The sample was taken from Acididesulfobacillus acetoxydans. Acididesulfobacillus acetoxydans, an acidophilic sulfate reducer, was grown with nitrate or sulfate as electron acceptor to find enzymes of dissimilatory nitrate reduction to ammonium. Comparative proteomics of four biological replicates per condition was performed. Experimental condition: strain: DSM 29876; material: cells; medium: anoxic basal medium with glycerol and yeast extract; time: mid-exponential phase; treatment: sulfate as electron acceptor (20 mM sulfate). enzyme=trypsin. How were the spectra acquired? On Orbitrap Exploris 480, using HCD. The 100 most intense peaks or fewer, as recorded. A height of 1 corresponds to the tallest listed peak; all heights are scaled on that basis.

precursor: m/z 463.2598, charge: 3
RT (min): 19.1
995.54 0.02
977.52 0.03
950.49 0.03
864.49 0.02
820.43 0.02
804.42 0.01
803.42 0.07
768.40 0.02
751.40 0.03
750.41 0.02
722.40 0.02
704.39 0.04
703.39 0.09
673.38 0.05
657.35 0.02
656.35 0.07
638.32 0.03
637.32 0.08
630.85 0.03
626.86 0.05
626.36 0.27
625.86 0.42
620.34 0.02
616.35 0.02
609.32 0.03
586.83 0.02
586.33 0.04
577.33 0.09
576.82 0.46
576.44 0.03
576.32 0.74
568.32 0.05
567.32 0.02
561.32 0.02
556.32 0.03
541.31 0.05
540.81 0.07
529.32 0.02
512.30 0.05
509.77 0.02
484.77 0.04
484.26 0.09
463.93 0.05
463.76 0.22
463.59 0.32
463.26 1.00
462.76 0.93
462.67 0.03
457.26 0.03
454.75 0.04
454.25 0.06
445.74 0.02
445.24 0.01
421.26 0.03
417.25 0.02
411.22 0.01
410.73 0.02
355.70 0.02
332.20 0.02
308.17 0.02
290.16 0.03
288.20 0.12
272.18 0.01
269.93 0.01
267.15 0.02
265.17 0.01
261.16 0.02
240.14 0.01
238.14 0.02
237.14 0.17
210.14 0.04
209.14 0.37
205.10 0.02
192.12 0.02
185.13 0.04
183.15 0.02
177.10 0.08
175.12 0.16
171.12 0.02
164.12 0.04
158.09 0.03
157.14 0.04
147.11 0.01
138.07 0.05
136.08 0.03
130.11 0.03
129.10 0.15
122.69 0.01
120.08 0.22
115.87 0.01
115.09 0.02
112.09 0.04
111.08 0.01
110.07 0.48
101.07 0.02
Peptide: HVALFFGSPTRR
ID confidence: high
Formula: C64H98N20O15
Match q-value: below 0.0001
From protein: 4-hydroxybutyrate coenzyme A transferase (DEACI_3471, A0A8S0X752)
Residues: 82-93
Protein's organism: Acididesulfobacillus acetoxydans
Residues the ladder does not order: P9-R11
Peak assignments: 110.07 Imm-H, 111.08 Imm-H isotope, 112.09 Imm-R-17, 120.08 Imm-F, 157.14 int. AL-28, 158.09 y1-17, 171.12 int. VA, 175.12 y1, 177.10 int. FG-28, 185.13 int. AL, 205.10 int. FG, 209.14 a2, 210.14 a2 isotope, 237.14 b2, 238.14 b2 isotope, 261.16 int. LF, 265.17 y4^2, 290.16 b3-18, 308.17 b3, 332.20 int. ALF, 410.73 y7^2, 421.26 b4, 457.26 parent-18^3, 463.26 parent^3, 463.59 parent^3 isotope, 463.93 parent^3 2nd isotope, 484.26 y8^2, 484.77 y8^2 isotope, 512.30 y4-17, 529.32 y4, 540.81 y9^2, 541.31 y9^2 isotope, 567.32 y10-18^2, 568.32 b5, 576.32 y10^2, 576.82 y10^2 isotope, 577.33 y10^2 2nd isotope, 616.35 y5, 625.86 y11^2, 626.36 y11^2 isotope, 626.86 y11^2 2nd isotope, 656.35 y6-17, 657.35 y6-17 isotope, 673.38 y6, 803.42 y7-17, 804.42 y7-17 isotope, 820.43 y7, 950.49 y8-17